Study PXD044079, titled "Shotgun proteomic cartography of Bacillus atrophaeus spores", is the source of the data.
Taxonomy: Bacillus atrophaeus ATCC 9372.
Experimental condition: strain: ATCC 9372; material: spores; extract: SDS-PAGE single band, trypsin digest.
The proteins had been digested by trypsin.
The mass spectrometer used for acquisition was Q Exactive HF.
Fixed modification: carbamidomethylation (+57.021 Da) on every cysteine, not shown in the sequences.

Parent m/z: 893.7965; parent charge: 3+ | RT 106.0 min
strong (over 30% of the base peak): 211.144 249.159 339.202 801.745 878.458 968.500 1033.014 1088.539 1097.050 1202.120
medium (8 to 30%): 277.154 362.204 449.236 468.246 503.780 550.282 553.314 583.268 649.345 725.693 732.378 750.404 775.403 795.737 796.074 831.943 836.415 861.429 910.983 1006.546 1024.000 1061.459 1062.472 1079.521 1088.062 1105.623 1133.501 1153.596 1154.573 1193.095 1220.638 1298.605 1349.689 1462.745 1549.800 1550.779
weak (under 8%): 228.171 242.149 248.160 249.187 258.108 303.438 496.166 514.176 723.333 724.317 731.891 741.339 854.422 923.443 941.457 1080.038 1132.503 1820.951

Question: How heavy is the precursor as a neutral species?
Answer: The expression (m/z − 1.00728) × 3 evaluates to 2678.368 Da.

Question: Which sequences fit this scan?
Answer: YIPLQEDGTLSLEDVKQTVTSNTK
Certainty: 99%

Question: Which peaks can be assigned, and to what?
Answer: 249.159 is a2; 801.745 is y22³⁺; 1202.120 is y22²⁺; 1033.014 is y19²⁺; 1088.539 is y20-NH3²⁺; 1097.050 is y20²⁺; 339.202 is int PLQ; 968.500 is y18²⁺; 878.458 is y8; 211.144 is int IP; 550.282 is y5; 910.983 is y17²⁺; 1006.546 is y9; 1549.800 is y14; 583.268 is int PLQED; 1153.596 is y21²⁺; 277.154 is b2; 750.404 is y7; 1105.623 is y10; 1220.638 is y11; 1349.689 is y12; 553.314 is y10²⁺; 1088.062 is y20-H2O²⁺; 468.246 is int PLQE; 1024.000 is y19-H2O²⁺; 775.403 is y14²⁺; 861.429 is y8-NH3; 449.236 is y4; 831.943 is y15²⁺; 649.345 is y6; 1193.095 is y22-H2O²⁺; 732.378 is y7-H2O; 503.780 is y9²⁺; 362.204 is y3; 248.160 is y2; 1820.951 is y17; 731.891 is y13²⁺; 258.108 is int QE; 242.149 is int LQ; 228.171 is int VK